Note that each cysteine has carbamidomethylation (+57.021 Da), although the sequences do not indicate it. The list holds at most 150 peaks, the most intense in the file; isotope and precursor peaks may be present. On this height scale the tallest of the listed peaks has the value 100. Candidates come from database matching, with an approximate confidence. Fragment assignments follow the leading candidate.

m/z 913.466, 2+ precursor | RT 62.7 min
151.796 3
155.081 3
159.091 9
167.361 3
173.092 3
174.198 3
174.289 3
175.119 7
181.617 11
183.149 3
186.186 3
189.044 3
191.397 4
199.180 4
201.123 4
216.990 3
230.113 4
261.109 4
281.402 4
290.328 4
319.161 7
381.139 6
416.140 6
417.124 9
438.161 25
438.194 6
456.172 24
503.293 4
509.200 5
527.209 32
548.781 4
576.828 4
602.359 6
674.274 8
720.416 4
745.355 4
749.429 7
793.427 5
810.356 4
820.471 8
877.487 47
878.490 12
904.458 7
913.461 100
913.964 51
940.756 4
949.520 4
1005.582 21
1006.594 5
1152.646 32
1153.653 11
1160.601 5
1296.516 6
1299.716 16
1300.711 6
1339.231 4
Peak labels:
175.119  y1
602.359  y5
749.429  y6
820.471  y7
877.487  y8
1005.582  y9
503.293  y9++
1152.646  y10
576.828  y10++
1299.716  y11
793.427  y15++
456.172  b5
527.209  b6
674.274  b7
381.139  b4-H2O
438.161  b5-H2O
509.200  b6-H2O
904.458  p-H2O++
913.461  p++
230.113  TGA internal
878.490  y8 iso1
913.964  p++ iso1
1006.594  y9 iso1
1153.653  y10 iso1
1300.711  y11 iso1
Rank 1: (-17.03)-QEGTGAFFKGAFSNILR
ID confidence: confident, 99%
Alternative assignments: none found
Mods: cyclisation to pyroglutamate on the N-terminus
Chemical formula: C84H124N22O24
Calculated monoisotopic mass: 1824.9159 Da
Bond coverage: 10 of 16
Precursor neutral mass: 1824.917 Da
Order not shown by the fragments: Q1-E2, G3-G5, S13-L16

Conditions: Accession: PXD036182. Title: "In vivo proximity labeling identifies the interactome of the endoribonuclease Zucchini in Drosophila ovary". Sample source (organism): Drosophila melanogaster. Conditions of this sample: material: ovary; extract: streptavidin-enriched biotinylated peptides. Protease used: trypsin. The mass spectrometer used was Orbitrap Eclipse, with HCD as the fragmentation method.